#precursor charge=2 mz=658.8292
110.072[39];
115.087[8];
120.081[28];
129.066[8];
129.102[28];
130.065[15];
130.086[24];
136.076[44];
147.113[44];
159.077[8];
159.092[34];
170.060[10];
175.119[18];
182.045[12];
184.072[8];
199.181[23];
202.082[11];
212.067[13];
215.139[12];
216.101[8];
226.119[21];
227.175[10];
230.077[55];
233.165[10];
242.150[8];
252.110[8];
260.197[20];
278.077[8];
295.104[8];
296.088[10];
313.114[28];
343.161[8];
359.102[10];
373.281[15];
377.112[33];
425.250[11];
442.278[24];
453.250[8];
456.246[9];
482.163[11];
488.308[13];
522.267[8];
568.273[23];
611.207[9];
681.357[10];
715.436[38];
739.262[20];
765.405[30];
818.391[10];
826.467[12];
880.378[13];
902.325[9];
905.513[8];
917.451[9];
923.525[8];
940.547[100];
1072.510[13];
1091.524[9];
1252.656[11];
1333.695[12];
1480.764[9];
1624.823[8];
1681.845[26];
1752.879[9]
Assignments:
ion	m/z
y1-H2O	129.102
y1-NH3	130.086
y1	147.113
a2	202.082
b2-H2O	212.067
b2	230.077
y2	260.197
b3-CH4SO	313.114
GGID internal	343.161
b3-H2O	359.102
y3	373.281
b3	377.112
PQGGI internal	453.250
y4	488.308
PQGGID internal	568.273
y7	715.436
y8-NH3	826.467
b9-CH4SO	880.378
y9-NH3	923.525
y9	940.547
Potential peptides:
- NDM[Oxidation]PQGGIDLLK (very high, 99%)
Modifications: oxidation on M3
Chemical formula: C55H93N15O20S
Calculated mass: 1315.6442 Da
Precursor error: -0.3 ppm
Backbone bonds with an ion: 7 of 11
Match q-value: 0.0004
Protein: Glyoxylate reductase/hydroxypyruvate reductase (LOC118271845, A0A9R0D7Y9)
Position in protein: 35-46
Taxon: Spodoptera frugiperda
Residues the ladder does not order: N1-D2, P4-Q5, G6-I8

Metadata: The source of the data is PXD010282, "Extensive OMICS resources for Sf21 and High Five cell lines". Organisms in this study: Spodoptera frugiperda and Trichoplusia ni. Experimental condition: strain: Sf21; material: cells; extract: tryptic peptides, high pH reversed-phase prefractionated; method: MaxQuant Andromeda peak list, HCD FTMS. Protease: trypsin. Fragment peaks have been charge-reduced to 1+ wherever their charge could be determined.